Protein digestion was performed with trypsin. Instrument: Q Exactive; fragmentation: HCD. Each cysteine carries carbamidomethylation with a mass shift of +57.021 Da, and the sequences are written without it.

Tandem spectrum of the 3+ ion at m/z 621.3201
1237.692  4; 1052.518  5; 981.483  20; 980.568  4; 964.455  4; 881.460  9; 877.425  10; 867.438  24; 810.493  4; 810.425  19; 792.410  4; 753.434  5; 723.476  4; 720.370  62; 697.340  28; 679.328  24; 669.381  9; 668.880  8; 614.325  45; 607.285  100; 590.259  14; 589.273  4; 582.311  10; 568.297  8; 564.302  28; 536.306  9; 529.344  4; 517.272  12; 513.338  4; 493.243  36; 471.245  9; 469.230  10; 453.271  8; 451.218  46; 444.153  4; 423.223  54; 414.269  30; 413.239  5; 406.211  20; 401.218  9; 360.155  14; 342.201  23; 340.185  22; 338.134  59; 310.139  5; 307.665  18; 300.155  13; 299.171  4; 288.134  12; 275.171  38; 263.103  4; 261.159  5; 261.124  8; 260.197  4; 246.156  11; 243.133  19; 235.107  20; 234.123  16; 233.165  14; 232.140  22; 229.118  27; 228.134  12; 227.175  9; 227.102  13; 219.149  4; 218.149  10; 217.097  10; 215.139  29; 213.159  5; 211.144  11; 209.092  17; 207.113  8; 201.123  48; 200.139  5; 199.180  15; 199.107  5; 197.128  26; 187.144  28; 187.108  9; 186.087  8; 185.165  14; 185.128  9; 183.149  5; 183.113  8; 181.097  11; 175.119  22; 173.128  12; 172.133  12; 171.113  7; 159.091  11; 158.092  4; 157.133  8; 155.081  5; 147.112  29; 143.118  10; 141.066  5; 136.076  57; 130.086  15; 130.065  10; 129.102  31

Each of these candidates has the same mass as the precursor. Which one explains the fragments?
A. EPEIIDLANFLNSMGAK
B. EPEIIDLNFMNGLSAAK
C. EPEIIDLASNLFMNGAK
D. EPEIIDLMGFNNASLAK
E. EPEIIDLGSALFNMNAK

Answer: A
Ion types: b and y; matched: 16 for A, 8 for B, 11 for C, 8 for D and 9 for E.

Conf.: firm, 99%
Assigned peaks: 147.112: y1, 218.149: y2, 275.171: y3, 406.211: y4, 493.243: y5, 607.285: y6, 720.370: y7, 867.438: y8, 981.483: y9, 1052.518: y10, 227.102: b2, 469.230: b4, 582.311: b5, 697.340: b6, 810.425: b7, 881.460: b8, 129.102: y1-H2O, 130.086: y1-NH3, 200.139: y2-H2O, 201.123: y2-NH3, 589.273: y6-H2O, 590.259: y6-NH3, 964.455: y9-NH3, 209.092: b2-H2O, 338.134: b3-H2O, 451.218: b4-H2O, 564.302: b5-H2O, 679.328: b6-H2O, 792.410: b7-H2O, 199.107: a2, 157.133: int LA-CO, 158.092: int AN-CO, 185.128: int LA, 186.087: int AN, 199.180: int II-CO, 215.139: int EI-CO, 227.175: int II, 228.134: int LN, 229.118: int ID, 233.165: int FL-CO, 243.133: int EI, 261.159: int FL, 299.171: int LAN, 300.155: int DLA, 340.185: int PEI, 342.201: int IID, 413.239: int IDLA, 453.271: int PEII, 471.245: int EIID, 568.297: int PEIID